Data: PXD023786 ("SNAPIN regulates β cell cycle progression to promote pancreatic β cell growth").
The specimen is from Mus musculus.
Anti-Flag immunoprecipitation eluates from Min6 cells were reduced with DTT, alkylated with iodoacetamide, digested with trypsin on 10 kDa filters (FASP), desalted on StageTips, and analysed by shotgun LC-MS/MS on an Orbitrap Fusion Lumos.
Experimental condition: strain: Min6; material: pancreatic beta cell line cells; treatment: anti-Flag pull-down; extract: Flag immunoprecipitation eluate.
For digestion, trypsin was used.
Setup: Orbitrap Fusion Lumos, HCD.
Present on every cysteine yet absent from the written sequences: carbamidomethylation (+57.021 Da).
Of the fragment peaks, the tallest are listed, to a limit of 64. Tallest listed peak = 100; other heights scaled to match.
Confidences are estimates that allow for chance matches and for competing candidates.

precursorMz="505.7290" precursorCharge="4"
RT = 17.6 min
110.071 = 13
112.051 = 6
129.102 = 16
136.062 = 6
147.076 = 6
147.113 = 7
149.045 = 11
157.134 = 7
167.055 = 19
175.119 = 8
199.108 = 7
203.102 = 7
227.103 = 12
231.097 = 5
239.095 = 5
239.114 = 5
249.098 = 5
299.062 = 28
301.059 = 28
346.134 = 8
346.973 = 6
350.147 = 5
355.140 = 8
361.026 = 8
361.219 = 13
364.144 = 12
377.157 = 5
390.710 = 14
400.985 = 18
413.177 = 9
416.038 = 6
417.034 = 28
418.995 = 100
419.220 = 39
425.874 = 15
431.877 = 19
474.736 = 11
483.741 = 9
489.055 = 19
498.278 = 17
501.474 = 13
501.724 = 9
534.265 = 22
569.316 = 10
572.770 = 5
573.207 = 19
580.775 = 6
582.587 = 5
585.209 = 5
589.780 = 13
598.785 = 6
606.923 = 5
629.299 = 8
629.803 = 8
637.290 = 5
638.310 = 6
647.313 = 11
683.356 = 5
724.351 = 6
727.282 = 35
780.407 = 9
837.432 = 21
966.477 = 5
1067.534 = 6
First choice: SSTHCPGPETEGPNAHSVR
Posterior probability: 99%
Calculated mass: 2018.8865 Da | Error: +0.2 ppm | Share of listed intensity explained: 50% | Cleavages seen: 13 of 18 | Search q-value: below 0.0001 | Protein's organism: Mus musculus | Neutral mass: 2018.887 Da | Stretches of unproven order: S1-H4, P6-G7, S17-V18
Assignments: y1 +R at 175.119, y3 +SV at 361.219, y4 +H at 498.278, y5 +A at 569.316, y6 +N at 683.356, y7 +P at 780.407, y7(2+) at 390.710, y8 +G at 837.432, y8(2+) at 419.220, y9 +E at 966.477, y9(2+) at 483.741, y10(2+) +T at 534.265, y11(2+) +E at 598.785, y12(2+) +P at 647.313, y12(3+) at 431.877, y14(2+) +PG at 724.351, b4 at 413.177, b5 +C at 573.207, b7 +PG at 727.282, b7(2+) at 364.144, y9-H2O(2+) at 474.736, y11-H2O(2+) at 589.780, y12-H2O(2+) at 638.310, b7-H2O(2+) at 355.140, a2 at 147.076, precursor-NH3(4+) at 501.474, int. PE-CO at 199.108, int. ET-CO at 203.102, int. PE at 227.103, int. ET at 231.097, int. TH at 239.114, H immonium at 110.071, precursor-NH3(4+) isotope at 501.724